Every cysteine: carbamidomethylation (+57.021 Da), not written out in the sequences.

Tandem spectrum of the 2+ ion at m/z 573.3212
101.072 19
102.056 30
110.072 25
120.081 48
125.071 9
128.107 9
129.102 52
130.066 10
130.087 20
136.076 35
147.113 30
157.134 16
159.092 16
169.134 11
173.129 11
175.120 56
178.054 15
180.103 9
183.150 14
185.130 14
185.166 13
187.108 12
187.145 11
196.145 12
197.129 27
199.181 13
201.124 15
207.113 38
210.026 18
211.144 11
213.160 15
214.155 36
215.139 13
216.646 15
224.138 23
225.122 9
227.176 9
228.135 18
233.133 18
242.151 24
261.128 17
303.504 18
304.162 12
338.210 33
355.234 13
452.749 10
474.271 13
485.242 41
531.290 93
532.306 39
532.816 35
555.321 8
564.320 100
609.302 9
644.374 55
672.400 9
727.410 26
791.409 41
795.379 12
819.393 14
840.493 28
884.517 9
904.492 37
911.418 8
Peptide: QLLM[Oxidation]IGGLER [50%]; alternatively QLLM[Oxidation]IGGIER [50%]
Fragment ions for the leading candidate:
precursor-18^2+ 564.320
y5 531.290
y1 175.120
y6 644.374
y7 791.409
b4-17 485.242
y8 904.492
a2 214.155
b3-17 338.210
imm(E) 102.056
y8-64 840.493
y7-64 727.410
b2 242.151
b2-18 224.138
a1 101.072
int. IGG 228.135
int. LM[Oxidation]-28 233.133
int. LM[Oxidation] 261.128
int. LL-28 199.181
b3 355.234
y4 474.271
y2 304.162
y8^2+ 452.749
int. LL 227.176
b2-17 225.122

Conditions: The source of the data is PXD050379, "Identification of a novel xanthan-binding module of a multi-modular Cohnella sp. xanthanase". The biological material was derived from Cohnella sp. The sample: strain: 56 VKM B-36720; genome: JAZDQE000000000; material: culture supernatant (secretome); extract: in-gel tryptic digest. For digestion, trypsin was used. Note that the data were acquired on Q Exactive HF with HCD fragmentation.